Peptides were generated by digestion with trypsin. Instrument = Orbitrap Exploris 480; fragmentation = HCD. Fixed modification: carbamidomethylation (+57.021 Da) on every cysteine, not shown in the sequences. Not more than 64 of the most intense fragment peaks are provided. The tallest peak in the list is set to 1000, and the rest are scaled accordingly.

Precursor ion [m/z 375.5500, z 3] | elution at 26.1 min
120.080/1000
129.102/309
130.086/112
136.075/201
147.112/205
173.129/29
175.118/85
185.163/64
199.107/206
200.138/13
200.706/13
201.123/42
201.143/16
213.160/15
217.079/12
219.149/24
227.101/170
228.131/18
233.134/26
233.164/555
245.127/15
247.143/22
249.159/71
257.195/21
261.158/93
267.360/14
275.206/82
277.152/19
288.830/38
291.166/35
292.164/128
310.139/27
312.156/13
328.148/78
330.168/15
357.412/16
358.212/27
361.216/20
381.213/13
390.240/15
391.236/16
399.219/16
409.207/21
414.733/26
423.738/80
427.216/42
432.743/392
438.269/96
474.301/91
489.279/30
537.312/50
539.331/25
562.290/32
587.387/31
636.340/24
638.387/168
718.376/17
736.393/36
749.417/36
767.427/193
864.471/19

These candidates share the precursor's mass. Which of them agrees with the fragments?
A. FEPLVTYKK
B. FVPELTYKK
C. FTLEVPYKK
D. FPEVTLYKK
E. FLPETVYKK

E - FLPETVYKK. Matched b and y ions: 5 for A, 5 for B, 4 for C, 5 for D and 10 for E.

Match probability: 99%
Identified fragments: immonium F = 120.080, y_1-H2O = 129.102, y_1-NH3 = 130.086, immonium Y = 136.075, y_1 = 147.112, internal-TV-CO = 173.129, internal-PE-CO = 199.107, internal-TV = 201.123, internal-PE = 227.101, a_2 = 233.164, y_2-H2O = 257.195, b_2 = 261.158, y_2 = 275.206, y_7(3+) = 288.830, internal-YK = 292.164, internal-PET-H2O = 310.139, internal-PET = 328.148, b_3 = 358.212, y_7-H2O(2+) = 423.738, internal-PETV = 427.216, y_7(2+) = 432.743, y_3 = 438.269, y_8(2+) = 489.279, y_5 = 638.387, internal-PETVYK = 718.376, y_6-H2O = 749.417, y_6 = 767.427, y_7 = 864.471